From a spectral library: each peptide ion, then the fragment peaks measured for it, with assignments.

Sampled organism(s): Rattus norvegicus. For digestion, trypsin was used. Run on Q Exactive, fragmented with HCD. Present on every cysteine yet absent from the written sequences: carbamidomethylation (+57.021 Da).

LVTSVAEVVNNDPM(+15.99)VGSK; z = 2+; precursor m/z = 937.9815
Mz 147.112 Int 9 "y1"
Mz 159.631 Int 3
Mz 169.131 Int 4
Mz 171.077 Int 8
Mz 173.128 Int 4 "internal-VT-CO"
Mz 175.119 Int 7
Mz 185.165 Int 37 "a2"
Mz 190.021 Int 4
Mz 192.347 Int 4
Mz 201.087 Int 9 "internal-AE"
Mz 201.124 Int 8 "internal-VT"
Mz 212.747 Int 8
Mz 213.160 Int 50 "b2"
Mz 234.145 Int 6 "y2"
Mz 251.151 Int 5
Mz 258.146 Int 7 "internal-SVA"
Mz 267.205 Int 5
Mz 270.144 Int 30 "internal-VTS-H2O"
Mz 280.130 Int 4
Mz 288.155 Int 13 "internal-VTS"
Mz 291.167 Int 34 "y3"
Mz 296.198 Int 5 "b3-H2O"
Mz 300.156 Int 13 "internal-VAE"
Mz 300.816 Int 7
Mz 314.207 Int 16 "b3"
Mz 341.182 Int 4
Mz 344.165 Int 5 "internal-PM(+15.99)V"
Mz 350.219 Int 5
Mz 359.193 Int 9 "internal-TSVA"
Mz 365.219 Int 15
Mz 368.253 Int 4
Mz 369.215 Int 5
Mz 372.123 Int 16
Mz 381.250 Int 5
Mz 383.228 Int 34 "b4-H2O"
Mz 390.235 Int 11 "y4"
Mz 401.241 Int 13 "b4"
Mz 416.194 Int 6
Mz 458.255 Int 4
Mz 464.283 Int 9
Mz 468.244 Int 10
Mz 470.222 Int 8
Mz 472.314 Int 5
Mz 473.167 Int 5
Mz 482.296 Int 16 "b5-H2O"
Mz 486.261 Int 6
Mz 488.226 Int 6
Mz 501.161 Int 22
Mz 512.312 Int 5
Mz 553.331 Int 9 "b6-H2O"
Mz 569.291 Int 6
Mz 570.323 Int 33 "y6-CH4SO"
Mz 571.337 Int 9 "b6"
Mz 579.488 Int 4
Mz 581.331 Int 5
Mz 583.303 Int 4
Mz 587.300 Int 7
Mz 600.235 Int 5
Mz 601.326 Int 7
Mz 634.322 Int 100 "y6"
Mz 668.350 Int 5
Mz 682.375 Int 18 "b7-H2O"
Mz 686.366 Int 4
Mz 700.388 Int 16 "b7"
Mz 749.354 Int 10 "y7"
Mz 750.348 Int 7
Mz 781.446 Int 12 "b8-H2O"
Mz 799.446 Int 7 "b8"
Mz 816.312 Int 11
Mz 863.392 Int 11 "y8"
Mz 864.378 Int 5
Mz 913.440 Int 12 "y9-CH4SO"
Mz 921.450 Int 6
Mz 931.337 Int 8
Mz 960.419 Int 9 "y9-NH3"
Mz 977.433 Int 39 "y9"
Mz 1012.502 Int 18 "y10-CH4SO"
Mz 1028.389 Int 30
Mz 1059.477 Int 7 "y10-NH3"
Mz 1060.460 Int 4
Mz 1076.500 Int 59 "y10"
Mz 1111.573 Int 15 "y11-CH4SO"
Mz 1155.424 Int 5
Mz 1175.573 Int 31 "y11"
Mz 1176.556 Int 19
Mz 1240.609 Int 13 "y12-CH4SO"
Mz 1275.441 Int 8
Mz 1287.584 Int 6 "y12-NH3"
Mz 1304.609 Int 32 "y12"
Mz 1311.659 Int 23 "y13-CH4SO"
Mz 1375.648 Int 50 "y13"
Mz 1377.639 Int 7
Mz 1474.698 Int 9 "y14"
Mz 1562.780 Int 5
Mz 1758.919 Int 6
Estimated confidence: 99%

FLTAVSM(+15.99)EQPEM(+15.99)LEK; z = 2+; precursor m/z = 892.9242
Mz 143.118 Int 11 "internal-AV-CO"
Mz 145.097 Int 10 "internal-TA-CO"
Mz 147.113 Int 12 "y1"
Mz 171.113 Int 9 "internal-AV"
Mz 173.092 Int 25 "internal-TA"
Mz 175.119 Int 11
Mz 182.276 Int 5
Mz 183.151 Int 6
Mz 197.130 Int 5 "internal-LT-H2O"
Mz 211.145 Int 5
Mz 212.361 Int 11
Mz 215.139 Int 9 "internal-LT"
Mz 227.138 Int 7
Mz 233.165 Int 67 "a2"
Mz 235.075 Int 10 "internal-SM(+15.99)"
Mz 240.134 Int 4
Mz 254.150 Int 6 "internal-TAV-H2O"
Mz 258.145 Int 11 "y2-H2O"
Mz 261.160 Int 61 "b2"
Mz 272.161 Int 18 "internal-TAV"
Mz 276.156 Int 14 "y2"
Mz 277.717 Int 5
Mz 282.144 Int 5
Mz 300.777 Int 6
Mz 300.810 Int 8
Mz 306.380 Int 4
Mz 315.206 Int 5
Mz 318.182 Int 9
Mz 340.224 Int 5
Mz 344.197 Int 41 "b3-H2O"
Mz 358.214 Int 9
Mz 362.206 Int 37 "b3"
Mz 363.403 Int 5
Mz 364.118 Int 9 "internal-SM(+15.99)E"
Mz 374.140 Int 7 "internal-PEM(+15.99)"
Mz 381.213 Int 19
Mz 385.244 Int 5 "internal-LTAV"
Mz 387.239 Int 10
Mz 389.238 Int 13 "y3"
Mz 401.222 Int 7
Mz 415.234 Int 58 "b4-H2O"
Mz 419.229 Int 10
Mz 427.234 Int 6
Mz 428.249 Int 9
Mz 433.244 Int 31 "b4"
Mz 446.262 Int 25
Mz 447.199 Int 6
Mz 456.246 Int 6
Mz 472.278 Int 9 "y4-CH4SO"
Mz 486.311 Int 5
Mz 489.878 Int 5
Mz 492.175 Int 9 "internal-SM(+15.99)EQ"
Mz 502.270 Int 5
Mz 504.321 Int 10 "a5"
Mz 514.303 Int 13 "b5-H2O"
Mz 532.313 Int 17 "b5"
Mz 536.278 Int 15 "y4"
Mz 591.251 Int 8
Mz 591.347 Int 32
Mz 603.313 Int 24
Mz 607.323 Int 19
Mz 616.267 Int 8 "internal-PEM(+15.99)LE"
Mz 629.328 Int 7
Mz 661.477 Int 6
Mz 674.360 Int 12
Mz 698.376 Int 37 "y6-CH4SO"
Mz 744.358 Int 9 "y6-H2O"
Mz 745.387 Int 7
Mz 762.370 Int 100 "y6"
Mz 872.413 Int 6 "y7-H2O"
Mz 873.401 Int 16 "y7-NH3"
Mz 874.437 Int 7
Mz 890.439 Int 14
Mz 955.486 Int 10
Mz 1019.473 Int 27 "y8"
Mz 1102.512 Int 15 "y9-CH4SO"
Mz 1125.542 Int 18
Mz 1137.485 Int 6
Mz 1166.496 Int 23 "y9"
Mz 1185.539 Int 6
Mz 1189.535 Int 73 "y10-CH4SO"
Mz 1235.535 Int 8 "y10-H2O"
Mz 1253.539 Int 90 "y10"
Mz 1288.594 Int 27
Mz 1352.610 Int 25 "y11"
Mz 1359.644 Int 11 "y12-CH4SO"
Mz 1396.710 Int 7
Mz 1423.653 Int 17 "y12"
Mz 1460.690 Int 16 "y13-CH4SO"
Mz 1524.692 Int 18 "y13"
Estimated confidence: 99%

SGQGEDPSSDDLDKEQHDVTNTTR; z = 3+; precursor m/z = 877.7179
Mz 145.061 Int 40 "b2"
Mz 150.249 Int 14
Mz 154.856 Int 14
Mz 162.087 Int 50
Mz 169.060 Int 15
Mz 175.118 Int 28 "y1"
Mz 182.292 Int 16
Mz 186.088 Int 18 "internal-GQ"
Mz 212.609 Int 26
Mz 218.171 Int 14
Mz 255.108 Int 18 "b3-H2O"
Mz 256.093 Int 15 "b3-NH3"
Mz 271.103 Int 18
Mz 273.120 Int 54 "b3"
Mz 298.105 Int 24
Mz 300.807 Int 37
Mz 330.141 Int 48 "b4"
Mz 341.219 Int 51
Mz 355.115 Int 14
Mz 412.145 Int 17
Mz 441.176 Int 19 "b5-H2O"
Mz 459.187 Int 18 "b5"
Mz 502.177 Int 25 "internal-PSSDD"
Mz 539.164 Int 15
Mz 556.197 Int 30 "b6-H2O"
Mz 557.187 Int 20 "b6-NH3"
Mz 574.213 Int 44 "b6"
Mz 592.303 Int 28 "y5"
Mz 691.381 Int 32 "y6"
Mz 730.287 Int 31
Mz 770.441 Int 53
Mz 806.395 Int 35 "y7"
Mz 859.428 Int 25
Mz 901.774 Int 17
Mz 943.471 Int 35 "y8"
Mz 1029.468 Int 100 "y18(2+)"
Mz 1071.528 Int 18 "y9"
Mz 1087.471 Int 20
Mz 1180.025 Int 30 "y21(2+)"
Mz 1200.586 Int 34
Mz 1328.649 Int 29 "y11"
Mz 1367.568 Int 18
Mz 2468.510 Int 18
Estimated confidence: 99%

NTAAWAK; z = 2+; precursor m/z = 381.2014
Mz 141.065 Int 3
Mz 143.082 Int 11
Mz 143.118 Int 4
Mz 145.097 Int 7
Mz 147.113 Int 31 "y1"
Mz 155.082 Int 13
Mz 157.098 Int 15
Mz 159.077 Int 5
Mz 159.092 Int 26 "Imm-W"
Mz 171.076 Int 8
Mz 171.149 Int 11
Mz 171.451 Int 3
Mz 173.092 Int 12
Mz 184.109 Int 3
Mz 188.103 Int 11 "a2"
Mz 191.045 Int 3
Mz 198.088 Int 3 "b2-H2O"
Mz 200.139 Int 8 "y2-H2O"
Mz 204.134 Int 15
Mz 209.056 Int 7
Mz 212.104 Int 11
Mz 213.775 Int 3
Mz 216.098 Int 9 "b2"
Mz 218.150 Int 22 "y2"
Mz 240.135 Int 4
Mz 241.128 Int 3
Mz 254.110 Int 3
Mz 258.146 Int 4
Mz 262.139 Int 4
Mz 283.177 Int 10
Mz 300.812 Int 4
Mz 301.157 Int 2
Mz 301.187 Int 100
Mz 329.161 Int 7 "internal-AAW"
Mz 343.143 Int 3
Mz 404.228 Int 12 "y3"
Mz 432.228 Int 14
Mz 440.193 Int 4
Mz 475.267 Int 28 "y4"
Mz 503.266 Int 7
Mz 546.302 Int 18 "y5"
Mz 562.290 Int 5
Mz 592.268 Int 4
Mz 604.313 Int 8
Mz 637.161 Int 3
Mz 643.323 Int 15
Mz 644.335 Int 6
Mz 647.351 Int 5 "y6"
Mz 657.333 Int 7
Mz 661.334 Int 28
Mz 661.540 Int 3
Mz 721.305 Int 7
Estimated confidence: 99%